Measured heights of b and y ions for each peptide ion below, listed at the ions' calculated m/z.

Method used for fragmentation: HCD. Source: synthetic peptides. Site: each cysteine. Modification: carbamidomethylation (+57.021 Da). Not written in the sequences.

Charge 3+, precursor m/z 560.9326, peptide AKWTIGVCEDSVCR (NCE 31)
175.119	22	y1
200.139	19	b2
335.150	36	y2
386.219	4	b3
434.218	25	y3
463.179	43	y7²⁺
487.266	12	b4
521.250	81	y4
597.766	3	y10²⁺
600.350	14	b5
636.277	100	y5
657.372	28	b6
756.440	34	b7
765.320	81	y6
916.471	5	b8
925.350	66	y7
1081.440	5	y9

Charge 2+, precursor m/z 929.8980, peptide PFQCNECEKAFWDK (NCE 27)
147.113	20	y1
245.128	41	b2
262.140	39	y2
373.187	38	b3
448.219	75	y3
533.218	6	b4
595.287	36	y4
632.758	12	b10²⁺
666.325	46	y5
706.292	7	b11²⁺
743.808	9	y11²⁺
776.303	11	b6
794.420	25	y6
799.332	96	b12²⁺
807.837	100	y12²⁺
856.845	49	b13²⁺
881.372	53	y13²⁺
923.462	8	y7
1065.376	21	b8
1083.493	29	y8
1193.471	12	b9
1212.535	8	y9
1264.509	41	b10
1326.578	31	y10
1411.577	33	b11
1486.609	57	y11
1597.656	29	b12
1614.667	10	y12

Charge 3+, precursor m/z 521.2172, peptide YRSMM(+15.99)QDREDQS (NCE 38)
106.050	49	y1
269.626	3	b4²⁺
320.172	17	b2
343.143	5	b5²⁺
407.204	33	b3
538.244	89	b4
542.737	11	b8²⁺
607.258	6	b9²⁺
634.279	5	y5
664.772	100	b10²⁺
685.280	19	b5
728.801	14	b11²⁺
749.306	4	y6
813.338	2	b6
877.365	4	y7
928.365	3	b7

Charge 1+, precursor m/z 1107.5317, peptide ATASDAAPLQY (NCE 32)
173.092	7	b2
182.081	3	y1
244.129	5	b3
310.140	65	y2
331.161	3	b4
423.224	11	y3
446.188	11	b5
517.225	19	b6
520.277	100	y4
588.262	12	b7
591.314	16	y5
685.315	4	b8
798.399	2	b9
926.458	1	b10

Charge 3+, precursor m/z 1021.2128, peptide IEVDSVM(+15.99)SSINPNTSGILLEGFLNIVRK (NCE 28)
147.113	6	y1
243.134	100	b2
303.214	12	y2
342.202	15	b3
402.282	10	y3
445.285	2	y7²⁺
457.229	15	b4
473.795	3	y8²⁺
515.366	6	y4
538.317	5	y9²⁺
544.261	16	b5
594.859	7	y10²⁺
629.409	14	y5
643.330	9	b6
651.401	6	y11²⁺
736.453	4	y13²⁺
742.493	10	y6
790.365	5	b7
830.493	3	y15²⁺
889.562	4	y7
936.041	51	y17²⁺
946.583	34	y8
993.063	24	y18²⁺
1049.605	12	y19²⁺
1075.626	31	y9
1093.121	12	y20²⁺
1188.710	28	y10
1191.556	5	b11
1210.154	17	y22²⁺
1259.688	8	y23²⁺
1301.794	24	y11
1360.718	4	y25²⁺
1410.252	3	y26²⁺
1471.900	7	y13
1558.932	6	y14
1659.979	3	y15
1871.075	8	y17

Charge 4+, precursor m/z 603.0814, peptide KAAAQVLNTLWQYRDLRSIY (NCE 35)
182.081	16	y1
200.139	3	b2
235.640	10	b5²⁺
271.176	6	b3
285.174	5	b6²⁺
326.195	1	y5²⁺
341.716	2	b7²⁺
342.214	13	b4
398.737	2	b8²⁺
405.216	3	y9³⁺
449.261	8	b9²⁺
461.759	2	y7²⁺
467.242	1	y10³⁺
470.272	57	b5
504.937	1	y11³⁺
538.298	2	y4
543.291	8	y8²⁺
569.341	100	b6
607.320	13	y9²⁺
651.382	31	y5
682.425	13	b7
700.359	85	y10²⁺
756.902	32	y11²⁺
766.409	3	y6
796.468	5	b8
807.425	33	y12²⁺
864.447	97	y13²⁺
897.515	5	b9
920.989	16	y14²⁺
970.523	3	y15²⁺

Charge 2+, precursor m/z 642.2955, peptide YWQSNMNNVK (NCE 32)
147.113	14	y1
246.181	8	y2
350.150	77	b2
360.179	1	y6²⁺
360.224	14	y3
467.724	2	y8²⁺
474.267	23	y4
478.208	10	b3
560.764	5	y9²⁺
565.241	1	b4
605.308	17	y5
719.350	22	y6
806.383	100	y7
810.324	1	b6
934.441	97	y8
1120.520	7	y9